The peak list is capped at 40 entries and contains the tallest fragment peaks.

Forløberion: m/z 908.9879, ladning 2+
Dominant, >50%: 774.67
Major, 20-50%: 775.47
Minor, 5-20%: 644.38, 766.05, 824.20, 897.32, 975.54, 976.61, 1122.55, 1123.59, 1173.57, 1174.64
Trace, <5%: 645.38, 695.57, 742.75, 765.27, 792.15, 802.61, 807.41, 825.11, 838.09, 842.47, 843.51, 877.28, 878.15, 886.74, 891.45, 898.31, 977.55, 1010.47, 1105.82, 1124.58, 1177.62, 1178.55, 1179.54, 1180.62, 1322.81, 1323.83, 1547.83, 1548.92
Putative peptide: AVVPQSIM(ox)PAYPWLTK
Estimated probability: 99%
Modifications: oxidation on M8 | Theoretical neutral mass: 1815.9593 Da | Intensity explained: 67% | Backbone bonds with an ion: 6 of 15 | Order not fixed by the main ion series: A1-V2, P4-I7, P9-A10, P12-K16
Interpreted peaks: y5 644.38, y5 isotope 645.38, y13 2+ 774.67, y6 807.41, y14 2+ 824.20, b8 842.47, b8 isotope 843.51, y8 975.54, y8 isotope 976.61, b10 1010.47, y9 1122.55, y9 isotope 1123.59, b11 1173.57, y13 1547.83, y13 isotope 1548.92

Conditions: Organisms in this study: Bathymodiolus thermophilus and Bathymodiolus azoricus. Recorded for this sample: material: gill tissue. The protease here was trypsin. Fragments were measured at unit resolution, so match them within 0.5 m/z.